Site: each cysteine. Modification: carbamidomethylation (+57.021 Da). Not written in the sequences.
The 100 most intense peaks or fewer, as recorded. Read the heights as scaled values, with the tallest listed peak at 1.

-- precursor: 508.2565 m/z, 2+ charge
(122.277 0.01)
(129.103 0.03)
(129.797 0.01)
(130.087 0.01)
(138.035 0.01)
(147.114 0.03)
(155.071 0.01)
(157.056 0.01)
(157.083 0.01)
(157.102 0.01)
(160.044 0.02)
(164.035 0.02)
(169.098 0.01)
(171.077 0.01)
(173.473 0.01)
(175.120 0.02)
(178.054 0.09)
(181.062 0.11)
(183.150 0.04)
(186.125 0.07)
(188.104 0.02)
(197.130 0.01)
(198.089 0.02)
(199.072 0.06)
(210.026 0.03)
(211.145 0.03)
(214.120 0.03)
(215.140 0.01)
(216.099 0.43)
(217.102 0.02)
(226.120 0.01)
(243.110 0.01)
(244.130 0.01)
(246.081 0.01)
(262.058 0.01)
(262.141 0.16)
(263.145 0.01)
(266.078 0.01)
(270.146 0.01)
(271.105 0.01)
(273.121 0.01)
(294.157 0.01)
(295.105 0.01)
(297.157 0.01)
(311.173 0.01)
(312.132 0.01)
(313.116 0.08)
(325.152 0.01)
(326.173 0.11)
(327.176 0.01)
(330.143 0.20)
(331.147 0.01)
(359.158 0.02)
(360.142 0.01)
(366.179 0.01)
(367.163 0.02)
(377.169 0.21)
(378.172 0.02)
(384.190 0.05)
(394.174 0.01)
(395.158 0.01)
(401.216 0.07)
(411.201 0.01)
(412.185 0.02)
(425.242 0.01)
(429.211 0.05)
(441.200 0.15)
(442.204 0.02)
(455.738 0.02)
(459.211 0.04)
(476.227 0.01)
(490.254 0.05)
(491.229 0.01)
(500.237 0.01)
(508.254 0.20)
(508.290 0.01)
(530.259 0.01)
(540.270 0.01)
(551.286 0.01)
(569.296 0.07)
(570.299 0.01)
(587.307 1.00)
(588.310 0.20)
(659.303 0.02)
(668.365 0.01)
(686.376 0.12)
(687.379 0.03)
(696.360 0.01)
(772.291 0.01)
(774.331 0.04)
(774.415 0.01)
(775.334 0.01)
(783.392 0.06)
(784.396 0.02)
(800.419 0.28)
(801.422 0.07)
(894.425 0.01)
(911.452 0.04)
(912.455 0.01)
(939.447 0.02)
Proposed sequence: SQNVPIDDK (0.99)
Chemical formula: C42H70N12O17 | Precursor error: +0.3 ppm | Intensity explained: 80% | Cleavages seen: 7 of 8 | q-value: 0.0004 | Protein match: DNA-directed RNA polymerase subunit beta' (rpoC, Q1Q127) | Protein positions: 1218-1226
What each peak is: y1 147.114 | y2 262.141 | y3 377.169 | y4 490.254 | y5 587.307 | y5²⁺ 294.157 | y6 686.376 | y7 800.419 | b2 216.099 | b3 330.143 | b4 429.211 | y1-H2O 129.103 | y1-NH3 130.087 | y2-H2O 244.130 | y3-H2O 359.158 | y3-NH3 360.142 | y5-H2O 569.296 | y6-H2O 668.365 | y7-NH3 783.392 | y8-NH3 911.452 | y8-H2O²⁺ 455.738 | b2-H2O 198.089 | b2-NH3 199.072 | b3-H2O 312.132 | b3-NH3 313.116 | b4-H2O 411.201 | b4-NH3 412.185 | a2 188.104 | a4 401.216 | internal PI-CO 183.150 | internal NV-CO 186.125 | internal VP 197.130 | internal PI 211.145 | internal NV 214.120 | internal QN 243.110 | internal NVP 311.173 | internal PID 326.173 | internal VPID 425.242 | internal PIDD 441.200 | b2 isotope 217.102 | y2 isotope 263.145 | internal PID isotope 327.176 | b3 isotope 331.147 | y3 isotope 378.172 | internal PIDD isotope 442.204 | y5-H2O isotope 570.299 | y5 isotope 588.310 | y6 isotope 687.379 | y7-NH3 isotope 784.396 | y7 isotope 801.422 | y8-NH3 isotope 912.455

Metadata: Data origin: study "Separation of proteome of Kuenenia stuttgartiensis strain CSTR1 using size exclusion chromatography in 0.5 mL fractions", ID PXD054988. The sample under study is from Candidatus Kuenenia stuttgartensis. Conditions of this sample: run type: fraction series; strain: CSTR1; material: cell extract; extract: size exclusion fraction F4 (0.5 mL); fraction: F4. Protease used: trypsin. How were the spectra acquired? On Orbitrap Fusion, using HCD.